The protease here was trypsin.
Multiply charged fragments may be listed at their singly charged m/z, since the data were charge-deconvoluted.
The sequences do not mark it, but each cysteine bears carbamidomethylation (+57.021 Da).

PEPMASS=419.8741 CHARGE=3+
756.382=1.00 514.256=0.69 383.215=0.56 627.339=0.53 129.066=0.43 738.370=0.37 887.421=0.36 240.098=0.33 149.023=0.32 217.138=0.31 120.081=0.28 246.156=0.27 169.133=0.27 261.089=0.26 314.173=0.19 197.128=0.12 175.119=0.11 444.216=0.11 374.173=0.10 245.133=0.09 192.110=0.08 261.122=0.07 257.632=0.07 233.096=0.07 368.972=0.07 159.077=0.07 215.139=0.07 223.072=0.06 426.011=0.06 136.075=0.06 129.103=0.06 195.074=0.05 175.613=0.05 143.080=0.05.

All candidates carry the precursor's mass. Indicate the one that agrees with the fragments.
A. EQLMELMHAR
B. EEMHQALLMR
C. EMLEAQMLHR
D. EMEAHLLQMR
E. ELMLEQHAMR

A

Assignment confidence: firm, 99%
Matched peaks: 175.119 [y1]; 192.110 [y3^2+]; 217.138 [LM-CO internal]; 233.096 [ME-CO internal]; 240.098 [b2-H2O]; 245.133 [LM internal]; 246.156 [y2]; 257.632 [y4^2+]; 261.089 [ME internal]; 314.173 [y5^2+]; 374.173 [LME internal]; 383.215 [y3]; 444.216 [y7^2+]; 514.256 [y4]; 627.339 [y5]; 738.370 [y6-H2O]; 756.382 [y6]; 887.421 [y7]